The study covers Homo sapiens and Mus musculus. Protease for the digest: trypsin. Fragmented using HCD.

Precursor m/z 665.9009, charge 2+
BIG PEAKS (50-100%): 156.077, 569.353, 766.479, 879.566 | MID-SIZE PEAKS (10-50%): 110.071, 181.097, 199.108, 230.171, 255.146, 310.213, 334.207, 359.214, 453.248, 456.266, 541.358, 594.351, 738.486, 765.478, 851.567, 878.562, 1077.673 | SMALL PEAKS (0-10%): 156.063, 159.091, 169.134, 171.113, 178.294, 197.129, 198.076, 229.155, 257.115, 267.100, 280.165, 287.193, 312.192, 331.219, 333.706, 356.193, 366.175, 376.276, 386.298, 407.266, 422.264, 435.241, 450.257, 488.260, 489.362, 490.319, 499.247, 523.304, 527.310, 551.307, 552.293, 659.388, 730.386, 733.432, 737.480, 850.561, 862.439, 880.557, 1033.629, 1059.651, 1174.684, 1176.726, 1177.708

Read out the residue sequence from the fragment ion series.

The precursor ion at m/z 665.9009 carries charge 2+, so its neutral mass is 1329.787 Da.

y-ion ladder, read starting at the C-terminus, from H2O plus a proton (19.018):
y1 156.077: +137.059 = H
y2 255.146: +99.069 = V
y3 356.193: +101.047 = T
y4 453.248: +97.055 = P
The last y ion falls 877.55 short of MH+, which corresponds to a gap, left open

The b ions, taken from the N-terminus, build up from a proton (1.007):
b1 359.214: +358.207 = E with the terminal +229.16
b2 456.266: +97.052 = P
b3 569.353: +113.087 = L/I
b5 765.478: +196.125 = a gap (could be P + V, in either order)
b6 878.562: +113.084 = L/I

Result: [+229.1629]-EPL[196.125 Da]LPTVH, incomplete where a mass is shown. Mass does not tell L from I, so L stands for either.

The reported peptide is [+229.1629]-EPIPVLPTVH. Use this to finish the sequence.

The gap of 196.125 is PV, calculated 196.121.
Calculated mass 1329.786 Da; observed 1329.787 Da.

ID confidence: 99%
What each peak is: 156.077: y1, 255.146: y2, 356.193: y3, 453.248: y4, 359.214: b1, 456.266: b2, 569.353: b3, 765.478: b5, 878.562: b6, 435.241: y4-H2O, 331.219: a1, 541.358: a3, 737.480: a5, 850.561: a6, 169.134: PV-CO internal, 171.113: PT-CO internal, 181.097: PT-H2O internal, 197.129: PV internal, 199.108: PT internal, 310.213: IPV internal, 312.192: LPT internal, 407.266: PIPV internal, 110.071: H immonium, 230.171: tag ion